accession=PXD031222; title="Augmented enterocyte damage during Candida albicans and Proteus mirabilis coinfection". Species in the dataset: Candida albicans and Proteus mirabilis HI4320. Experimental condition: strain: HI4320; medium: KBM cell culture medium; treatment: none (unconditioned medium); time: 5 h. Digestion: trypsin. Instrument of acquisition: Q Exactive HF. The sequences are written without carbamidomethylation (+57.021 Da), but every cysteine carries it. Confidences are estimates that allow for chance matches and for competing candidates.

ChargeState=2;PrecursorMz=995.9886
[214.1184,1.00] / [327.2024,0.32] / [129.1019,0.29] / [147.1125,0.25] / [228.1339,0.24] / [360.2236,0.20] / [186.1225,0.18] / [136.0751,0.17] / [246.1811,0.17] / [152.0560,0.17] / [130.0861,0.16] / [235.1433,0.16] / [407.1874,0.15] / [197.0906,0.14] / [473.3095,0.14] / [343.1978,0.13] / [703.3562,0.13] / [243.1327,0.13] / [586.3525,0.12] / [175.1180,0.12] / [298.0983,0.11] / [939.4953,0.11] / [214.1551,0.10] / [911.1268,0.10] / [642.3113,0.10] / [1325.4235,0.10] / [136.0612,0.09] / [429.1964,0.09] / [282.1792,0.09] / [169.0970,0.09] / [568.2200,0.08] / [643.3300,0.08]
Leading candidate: VNIAEDLHCHVDDINVK - very strong, 99%
Molecular formula: C84H135N25O29S; Calculated mass: 1989.9578 Da; Intensity explained: 68%; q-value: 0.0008; From protein: 2-C-methyl-D-erythritol 2,4-cyclodiphosphate synthase (ispF, B4F226); Protein positions: 114-130; Measured neutral mass: 1989.963 Da
Peak assignments: 129.10: y1-H2O; 130.09: y1-NH3; 147.11: y1; 186.12: a2; 197.09: b2-NH3; 214.12: b2; 228.13: internal NI; 246.18: y2; 298.10: internal HC; 327.20: b3; 343.20: y3-NH3; 360.22: y3; 429.20: internal IAED; 473.31: y4; 642.31: b6; 703.36: y6; 939.50: y8